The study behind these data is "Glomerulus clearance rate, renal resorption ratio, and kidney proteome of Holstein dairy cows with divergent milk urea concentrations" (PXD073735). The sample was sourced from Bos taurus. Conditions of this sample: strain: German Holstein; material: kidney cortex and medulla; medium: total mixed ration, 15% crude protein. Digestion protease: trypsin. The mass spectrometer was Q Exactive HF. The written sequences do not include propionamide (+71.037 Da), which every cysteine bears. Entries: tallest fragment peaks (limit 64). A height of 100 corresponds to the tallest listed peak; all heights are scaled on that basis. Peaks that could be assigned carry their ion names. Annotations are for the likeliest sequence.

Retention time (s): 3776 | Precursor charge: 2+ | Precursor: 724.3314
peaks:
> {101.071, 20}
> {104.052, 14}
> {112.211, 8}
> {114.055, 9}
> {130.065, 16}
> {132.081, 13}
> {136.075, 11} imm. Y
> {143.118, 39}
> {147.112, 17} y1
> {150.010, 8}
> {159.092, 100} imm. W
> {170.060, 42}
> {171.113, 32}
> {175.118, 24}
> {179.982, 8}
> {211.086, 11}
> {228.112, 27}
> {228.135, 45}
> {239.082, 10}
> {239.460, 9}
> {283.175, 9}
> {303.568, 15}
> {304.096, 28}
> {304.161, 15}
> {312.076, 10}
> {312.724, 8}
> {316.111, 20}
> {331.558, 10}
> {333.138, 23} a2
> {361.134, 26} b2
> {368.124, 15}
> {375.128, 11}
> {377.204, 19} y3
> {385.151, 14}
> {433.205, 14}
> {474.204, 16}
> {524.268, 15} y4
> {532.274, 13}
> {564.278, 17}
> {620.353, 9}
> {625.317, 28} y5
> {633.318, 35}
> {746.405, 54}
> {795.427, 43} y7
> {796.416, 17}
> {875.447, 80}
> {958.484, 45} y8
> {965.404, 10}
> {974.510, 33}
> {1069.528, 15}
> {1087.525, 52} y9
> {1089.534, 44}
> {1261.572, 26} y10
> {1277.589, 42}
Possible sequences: {"WCEYGLTFTEK": 0.99}
Mods: only the fixed ones | Monoisotopic mass: 1446.6490 Da | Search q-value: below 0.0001 | Measured neutral mass: 1446.648 Da
Further peaks fit a co-eluting peptide: VAGMDVELTVEER, charge 2, m/z 724.36; its peaks: b2 171.113, y1 175.118, b3 228.135, y2 304.161, y3 433.205, b5 474.204, y4 532.274, y5 633.318, y6 746.405, y7 875.447, y8 974.510, y9 1089.534